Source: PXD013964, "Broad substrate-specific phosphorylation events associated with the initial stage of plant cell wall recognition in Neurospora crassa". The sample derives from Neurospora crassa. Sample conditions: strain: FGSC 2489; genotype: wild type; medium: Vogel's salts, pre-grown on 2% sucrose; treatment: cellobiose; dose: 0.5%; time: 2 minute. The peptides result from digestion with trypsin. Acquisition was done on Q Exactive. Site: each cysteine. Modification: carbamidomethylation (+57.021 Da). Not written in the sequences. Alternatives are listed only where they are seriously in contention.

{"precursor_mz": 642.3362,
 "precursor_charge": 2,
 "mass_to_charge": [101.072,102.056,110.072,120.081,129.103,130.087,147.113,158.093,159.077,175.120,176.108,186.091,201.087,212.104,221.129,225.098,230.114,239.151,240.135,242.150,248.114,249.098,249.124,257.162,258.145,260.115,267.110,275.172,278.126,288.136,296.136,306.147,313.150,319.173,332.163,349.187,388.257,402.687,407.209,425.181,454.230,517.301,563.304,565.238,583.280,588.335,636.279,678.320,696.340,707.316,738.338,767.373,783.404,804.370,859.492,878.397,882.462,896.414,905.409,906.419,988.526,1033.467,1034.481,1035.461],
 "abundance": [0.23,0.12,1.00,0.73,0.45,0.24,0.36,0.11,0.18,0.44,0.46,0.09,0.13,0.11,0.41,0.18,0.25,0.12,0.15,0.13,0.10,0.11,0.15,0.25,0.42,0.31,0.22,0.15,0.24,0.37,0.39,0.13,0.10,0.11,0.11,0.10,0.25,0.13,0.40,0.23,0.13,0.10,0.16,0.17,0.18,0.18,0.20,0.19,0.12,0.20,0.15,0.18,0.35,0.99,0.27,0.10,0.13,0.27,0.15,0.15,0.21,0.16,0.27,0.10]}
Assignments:
y1 +K: 147.113
y2 +Q: 275.172
y3 +L: 388.257
y4 +E: 517.301
y5 +A: 588.335
y8 +GTI: 859.492
y9 +E: 988.526
y10²⁺ +H: 563.304
b2 +AS: 159.077
b3 +H: 296.136
b4 +E: 425.181
b7 +GTI: 696.340
b8 +A: 767.373
b9 +E: 896.414
y1-H2O: 129.103
y1-NH3: 130.087
y2-H2O: 257.162
y2-NH3: 258.145
b3-H2O: 278.126
b6-H2O: 565.238
b7-H2O: 678.320
b9-H2O: 878.397
imm(Q): 101.072
imm(E): 102.056
imm(H): 110.072
Proposed sequence: ASHEGTIAELQK (confidence 0.99)
PTMs: none
Elemental formula: C54H90N16O20
Calculated mass: 1282.6517 Da
Matched intensity: 42%
Organism: Neurospora crassa
Order taken from the database: A1-S2, G5-I7